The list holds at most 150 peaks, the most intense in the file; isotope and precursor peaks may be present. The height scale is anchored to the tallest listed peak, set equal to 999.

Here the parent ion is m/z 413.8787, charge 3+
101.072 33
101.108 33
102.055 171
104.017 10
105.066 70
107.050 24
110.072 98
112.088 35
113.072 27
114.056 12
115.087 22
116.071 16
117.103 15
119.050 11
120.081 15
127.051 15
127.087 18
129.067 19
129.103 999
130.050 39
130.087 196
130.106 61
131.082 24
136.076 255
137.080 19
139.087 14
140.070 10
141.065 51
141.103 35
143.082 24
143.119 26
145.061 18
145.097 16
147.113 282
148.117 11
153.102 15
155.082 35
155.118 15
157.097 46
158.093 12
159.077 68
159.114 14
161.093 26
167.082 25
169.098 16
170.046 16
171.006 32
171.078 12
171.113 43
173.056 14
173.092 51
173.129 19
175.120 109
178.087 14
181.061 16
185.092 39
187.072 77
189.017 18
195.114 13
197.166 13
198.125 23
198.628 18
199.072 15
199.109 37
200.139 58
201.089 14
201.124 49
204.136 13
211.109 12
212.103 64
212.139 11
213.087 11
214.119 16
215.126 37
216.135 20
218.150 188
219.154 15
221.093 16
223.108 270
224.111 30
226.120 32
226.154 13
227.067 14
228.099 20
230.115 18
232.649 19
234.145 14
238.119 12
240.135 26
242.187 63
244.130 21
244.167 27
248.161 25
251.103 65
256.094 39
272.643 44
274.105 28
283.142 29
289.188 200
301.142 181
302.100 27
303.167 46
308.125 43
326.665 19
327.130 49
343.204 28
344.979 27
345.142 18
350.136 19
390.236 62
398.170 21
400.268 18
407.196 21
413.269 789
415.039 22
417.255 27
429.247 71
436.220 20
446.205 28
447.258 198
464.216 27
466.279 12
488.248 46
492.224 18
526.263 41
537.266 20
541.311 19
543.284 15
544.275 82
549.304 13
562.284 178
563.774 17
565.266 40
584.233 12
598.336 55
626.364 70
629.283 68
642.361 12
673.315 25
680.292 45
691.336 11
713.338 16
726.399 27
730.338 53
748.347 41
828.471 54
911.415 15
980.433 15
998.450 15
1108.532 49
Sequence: LKSYGEDGTAAK
How sure: confident
Molecular formula: C53H86N14O20
Calculated monoisotopic mass: 1238.6143 Da
Precursor mass error: -0.0 ppm
Backbone bonds with an ion: 11 of 11
Source protein: Midasin (MDN1, Q9NU22)
Species: Homo sapiens
Measured neutral mass: 1238.614 Da
What each peak is: [(129.103, "y1-H2O"), (147.113, "y1"), (136.076, "imm. Y"), (289.188, "y3"), (447.258, "y5"), (130.087, "y1-NH3"), (218.150, "y2"), (562.284, "y6"), (102.055, "imm. E"), (544.275, "y6-H2O"), (429.247, "y5-H2O"), (212.103, "internal GTA-H2O"), (242.187, "b2"), (390.236, "y4"), (130.106, "y1-H2O iso1"), (200.139, "y2-H2O"), (730.338, "y8-H2O"), (1108.532, "y11-H2O"), (201.124, "y2-NH3"), (272.643, "y6-H2O^2"), (308.125, "internal SYG"), (748.347, "y8"), (256.094, "internal DGT-H2O"), (215.126, "y5-H2O^2"), (101.108, "imm. K"), (226.120, "internal TAA-H2O"), (274.105, "internal DGT"), (302.100, "internal GED"), (673.315, "y7-H2O"), (244.130, "internal TAA"), (436.220, "internal KSYG"), (350.136, "internal YGE"), (137.080, "imm. Y iso1"), (230.115, "internal GTA"), (345.142, "internal DGTA"), (563.774, "y11^2"), (145.097, "y3^2"), (219.154, "y2 iso1"), (911.415, "y9"), (998.450, "y10"), (980.433, "y10-H2O"), (549.304, "b5"), (148.117, "y1 iso1")]

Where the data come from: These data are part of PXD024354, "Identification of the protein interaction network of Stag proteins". Species of origin: Homo sapiens. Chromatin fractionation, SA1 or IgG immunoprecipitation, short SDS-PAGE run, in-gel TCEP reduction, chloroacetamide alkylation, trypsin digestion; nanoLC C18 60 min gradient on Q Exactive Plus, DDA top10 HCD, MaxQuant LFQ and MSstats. Experimental condition: strain: HCT116 RAD21-mAID-mClover OsTIR1; material: chromatin-bound protein immunoprecipitate. Proteins were cut into peptides with trypsin. Charge deconvolution was applied to those fragments whose charge was readable.